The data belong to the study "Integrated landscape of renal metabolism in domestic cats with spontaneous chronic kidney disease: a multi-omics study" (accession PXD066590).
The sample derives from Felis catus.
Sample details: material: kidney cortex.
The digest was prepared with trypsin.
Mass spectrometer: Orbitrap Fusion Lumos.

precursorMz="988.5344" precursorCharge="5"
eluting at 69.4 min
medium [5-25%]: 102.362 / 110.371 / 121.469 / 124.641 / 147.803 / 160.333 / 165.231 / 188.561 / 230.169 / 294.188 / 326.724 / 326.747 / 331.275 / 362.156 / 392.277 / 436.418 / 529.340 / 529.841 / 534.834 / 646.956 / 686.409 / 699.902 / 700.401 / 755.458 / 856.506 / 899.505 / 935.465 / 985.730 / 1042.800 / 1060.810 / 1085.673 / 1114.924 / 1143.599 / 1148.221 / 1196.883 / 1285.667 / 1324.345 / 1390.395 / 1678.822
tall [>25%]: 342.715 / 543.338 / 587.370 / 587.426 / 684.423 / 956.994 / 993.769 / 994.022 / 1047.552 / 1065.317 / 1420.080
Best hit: (tmt)-K(tmt)PVSSQPSELSSESSGISK(tmt)PEEGRPAGSVTGNDITAPPNK(tmt)
Match probability: 60%
Alternative assignments: none close
Ions assigned: intact tag 230.169; y3++ 294.188; y4++ 342.715; b3++ 392.277; b6++ 543.338; y3 587.370; b1 587.426; y4 684.423; b9++ 699.902; b9++ isotope 700.401; y5 755.458; y6 856.506; b6 1085.673; b32+++ 1285.667